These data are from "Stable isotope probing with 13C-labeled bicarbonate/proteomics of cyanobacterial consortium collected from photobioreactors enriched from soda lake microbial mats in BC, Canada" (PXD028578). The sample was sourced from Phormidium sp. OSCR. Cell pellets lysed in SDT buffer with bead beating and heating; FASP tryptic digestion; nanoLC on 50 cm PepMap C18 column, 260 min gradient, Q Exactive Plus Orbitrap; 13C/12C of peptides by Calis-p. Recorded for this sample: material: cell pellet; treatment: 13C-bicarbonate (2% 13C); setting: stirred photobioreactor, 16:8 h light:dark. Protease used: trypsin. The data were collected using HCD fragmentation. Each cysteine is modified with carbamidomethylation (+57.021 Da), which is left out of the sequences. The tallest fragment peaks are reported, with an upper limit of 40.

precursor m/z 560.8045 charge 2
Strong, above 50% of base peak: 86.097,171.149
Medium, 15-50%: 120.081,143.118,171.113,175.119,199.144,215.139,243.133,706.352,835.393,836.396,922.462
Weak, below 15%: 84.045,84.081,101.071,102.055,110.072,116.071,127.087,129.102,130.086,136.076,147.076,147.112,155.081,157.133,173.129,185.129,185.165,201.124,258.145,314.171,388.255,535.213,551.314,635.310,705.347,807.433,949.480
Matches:
#1 VVDGAQYLQK 0.99
PTMs: none; Formula: C50H81N13O16; Monoisotopic mass: 1119.5924 Da; Share of listed intensity explained: 51%; Backbone bonds with an ion: 5 of 9; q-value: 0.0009; Neutral mass: 1119.594 Da; Order not shown by the fragments: G4-Q6, L8-Q9
Annotation: 171.149 is a2 | 86.097 is imm L/I | 922.462 is y8 | 199.144 is b2 | 136.076 is imm Y | 129.102 is y1-18 | 84.045 is imm Q-17 | 807.433 is y7 | 147.112 is y1 | 101.071 is imm Q | 84.081 is imm K-17 | 314.171 is b3 | 388.255 is y3 | 258.145 is y2-17 | 551.314 is y4 | 130.086 is y1-17